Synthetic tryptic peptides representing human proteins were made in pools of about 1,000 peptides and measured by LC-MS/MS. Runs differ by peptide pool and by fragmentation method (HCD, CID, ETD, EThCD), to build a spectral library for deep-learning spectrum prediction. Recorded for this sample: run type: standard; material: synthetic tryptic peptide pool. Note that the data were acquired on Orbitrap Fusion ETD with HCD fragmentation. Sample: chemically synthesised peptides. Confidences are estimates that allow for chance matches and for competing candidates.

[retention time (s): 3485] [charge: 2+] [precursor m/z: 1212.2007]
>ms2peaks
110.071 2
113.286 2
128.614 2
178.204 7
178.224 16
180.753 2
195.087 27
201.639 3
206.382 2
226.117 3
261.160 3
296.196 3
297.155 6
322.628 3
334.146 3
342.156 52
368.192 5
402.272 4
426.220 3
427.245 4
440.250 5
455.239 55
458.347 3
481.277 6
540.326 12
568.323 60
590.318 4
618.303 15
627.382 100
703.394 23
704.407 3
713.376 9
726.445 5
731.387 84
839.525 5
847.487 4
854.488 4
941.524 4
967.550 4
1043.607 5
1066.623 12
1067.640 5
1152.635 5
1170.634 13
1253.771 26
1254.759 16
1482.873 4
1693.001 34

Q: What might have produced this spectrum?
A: GHFLLYPITQPLGFLVPQAALK [very strong]

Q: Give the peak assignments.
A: imm. H at 110.07; b2 at 195.09; QP internal at 226.12; FL internal at 261.16; PQA internal at 297.16; b3 at 342.16; PQAA internal at 368.19; y4 at 402.27; a4 at 427.25; PITQ internal at 440.25; b4 at 455.24; PQAAL internal at 481.28; a5 at 540.33; b5 at 568.32; y6 at 627.38; a6 at 703.39; a6 iso1 at 704.41; b6-H2O at 713.38; y7 at 726.45; b6 at 731.39; y8 at 839.53; b8 at 941.52; b10 at 1170.63; y12 at 1253.77; y12 iso1 at 1254.76; y14 at 1482.87; y16 at 1693.00